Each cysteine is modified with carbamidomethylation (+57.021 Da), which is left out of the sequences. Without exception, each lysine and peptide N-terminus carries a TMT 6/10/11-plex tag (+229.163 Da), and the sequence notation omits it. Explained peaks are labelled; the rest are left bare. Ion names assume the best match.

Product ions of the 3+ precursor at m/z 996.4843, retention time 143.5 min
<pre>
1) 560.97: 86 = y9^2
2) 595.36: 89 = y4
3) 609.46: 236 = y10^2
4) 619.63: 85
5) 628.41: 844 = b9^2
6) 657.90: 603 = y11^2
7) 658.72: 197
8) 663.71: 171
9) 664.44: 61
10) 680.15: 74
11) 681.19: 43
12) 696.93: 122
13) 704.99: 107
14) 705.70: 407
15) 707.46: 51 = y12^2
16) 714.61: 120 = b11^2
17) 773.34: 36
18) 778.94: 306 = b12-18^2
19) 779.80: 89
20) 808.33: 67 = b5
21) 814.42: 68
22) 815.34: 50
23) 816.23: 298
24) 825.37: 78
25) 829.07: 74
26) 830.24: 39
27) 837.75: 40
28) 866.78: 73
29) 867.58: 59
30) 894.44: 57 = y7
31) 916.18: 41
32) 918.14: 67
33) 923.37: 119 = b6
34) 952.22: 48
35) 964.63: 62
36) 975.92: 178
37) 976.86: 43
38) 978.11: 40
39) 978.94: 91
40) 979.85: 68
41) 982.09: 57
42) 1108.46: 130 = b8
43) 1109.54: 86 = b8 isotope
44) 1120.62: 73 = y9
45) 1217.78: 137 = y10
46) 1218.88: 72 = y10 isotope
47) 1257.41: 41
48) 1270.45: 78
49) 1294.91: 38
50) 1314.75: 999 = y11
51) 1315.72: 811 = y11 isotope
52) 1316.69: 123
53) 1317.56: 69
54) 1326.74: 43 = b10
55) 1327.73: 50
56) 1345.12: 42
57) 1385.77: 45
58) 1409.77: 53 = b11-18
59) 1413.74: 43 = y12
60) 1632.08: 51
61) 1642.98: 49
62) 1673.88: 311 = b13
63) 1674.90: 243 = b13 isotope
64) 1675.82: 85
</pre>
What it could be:
1) FDGMQDANFATFVPPPEGEIPWHR, 0.99
Calculated mass: 2986.4275 Da | Precursor mass error: +1.2 ppm | Share of listed intensity explained: 61% | Bond coverage: 12 of 23 | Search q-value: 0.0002 | From protein: polynucleotide adenylyltransferase (PAPYR_7757, A0ABQ8UFN2) | Taxon: Paratrimastix pyriformis | Order not shown by the fragments: F1-Q5, A7-N8, P16-E17, G18-I20, P21-R24

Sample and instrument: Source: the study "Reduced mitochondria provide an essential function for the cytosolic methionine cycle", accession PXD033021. Sample: Paratrimastix pyriformis. Sample conditions: material: cells; tmt channels: differential centrifugation subcellular fractions (LOPIT). Cleavage enzyme: trypsin. Fragmentation by CID; spectra measured on Orbitrap Fusion. Fragment m/z values are accurate only to about 0.5.